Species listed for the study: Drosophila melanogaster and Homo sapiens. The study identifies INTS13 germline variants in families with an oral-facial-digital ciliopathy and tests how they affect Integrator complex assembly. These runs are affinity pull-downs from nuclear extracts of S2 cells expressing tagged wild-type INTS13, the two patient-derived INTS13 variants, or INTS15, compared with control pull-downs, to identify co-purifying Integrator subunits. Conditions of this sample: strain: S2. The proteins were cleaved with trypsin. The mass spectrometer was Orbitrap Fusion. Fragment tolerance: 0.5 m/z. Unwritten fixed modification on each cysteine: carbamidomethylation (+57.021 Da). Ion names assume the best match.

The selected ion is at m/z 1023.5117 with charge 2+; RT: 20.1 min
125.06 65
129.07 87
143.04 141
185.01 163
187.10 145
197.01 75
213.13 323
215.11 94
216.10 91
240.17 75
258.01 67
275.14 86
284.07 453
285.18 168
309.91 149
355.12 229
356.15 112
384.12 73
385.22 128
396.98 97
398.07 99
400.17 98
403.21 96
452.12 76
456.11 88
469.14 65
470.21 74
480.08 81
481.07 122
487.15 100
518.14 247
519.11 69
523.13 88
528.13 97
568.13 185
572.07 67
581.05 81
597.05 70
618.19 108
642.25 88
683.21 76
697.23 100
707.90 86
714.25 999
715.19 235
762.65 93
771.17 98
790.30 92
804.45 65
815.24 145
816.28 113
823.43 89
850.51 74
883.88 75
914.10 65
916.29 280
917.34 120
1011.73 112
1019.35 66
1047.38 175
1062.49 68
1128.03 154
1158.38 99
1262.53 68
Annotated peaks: {"y6": 714.25, "b3": 284.07, "b2": 213.13, "y8": 916.29, "y4": 518.14, "y6 iso1": 715.19, "a4": 355.12, "b6": 568.13, "y9": 1047.38, "a2": 185.01, "y7": 815.24, "y6-NH3": 697.23, "y3": 403.21, "y15-H2O^2": 823.43, "y2": 275.14, "b5-NH3": 480.08, "b7": 683.21, "y4 iso1": 519.11, "y11": 1262.53, "y2-NH3": 258.01, "a5": 469.14}
Match: LVAVNADTSQMTTPVDQQK
ID confidence: very high, 99%
Modifications: none
Theoretical neutral mass: 2045.0099 Da
Share of listed intensity explained: 51%
Cleavages seen: 12 of 18
Precursor neutral mass: 2045.009 Da
Order not fixed by the main ion series: L1-V2, V4-A6, S9-Q10, P14-V15, Q18-K19